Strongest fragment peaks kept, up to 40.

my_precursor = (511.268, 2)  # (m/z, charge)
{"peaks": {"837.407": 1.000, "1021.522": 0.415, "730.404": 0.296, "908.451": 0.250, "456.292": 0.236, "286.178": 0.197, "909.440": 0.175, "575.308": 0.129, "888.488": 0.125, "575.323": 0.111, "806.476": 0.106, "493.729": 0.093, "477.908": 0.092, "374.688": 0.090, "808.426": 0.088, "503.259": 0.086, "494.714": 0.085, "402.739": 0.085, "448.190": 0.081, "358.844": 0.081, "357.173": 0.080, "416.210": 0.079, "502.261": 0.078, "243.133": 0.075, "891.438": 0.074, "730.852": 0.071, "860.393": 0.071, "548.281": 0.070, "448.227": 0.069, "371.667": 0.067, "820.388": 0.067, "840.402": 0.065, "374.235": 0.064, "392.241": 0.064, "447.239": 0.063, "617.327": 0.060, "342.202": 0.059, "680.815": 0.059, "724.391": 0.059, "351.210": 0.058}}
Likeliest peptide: LADFAK[+86.0368]DR (confidence 40%)
Precursor neutral mass: 1020.521 Da
Assigned peaks: 502.261: p-H2O 2+; 575.308: y4; 820.388: y6-NH3; 837.407: y6; 891.438: y7-NH3; 908.451: y7

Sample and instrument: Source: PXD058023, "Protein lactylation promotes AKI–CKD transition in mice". The specimen is from Mus musculus. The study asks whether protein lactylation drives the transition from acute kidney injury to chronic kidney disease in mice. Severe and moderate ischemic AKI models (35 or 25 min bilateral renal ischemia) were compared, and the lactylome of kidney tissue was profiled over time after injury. Recorded for this sample: material: kidney. Digestion enzyme: trypsin. Instrument of acquisition: timsTOF Pro. The software merged each recognised isotope cluster into one peak at charge 1.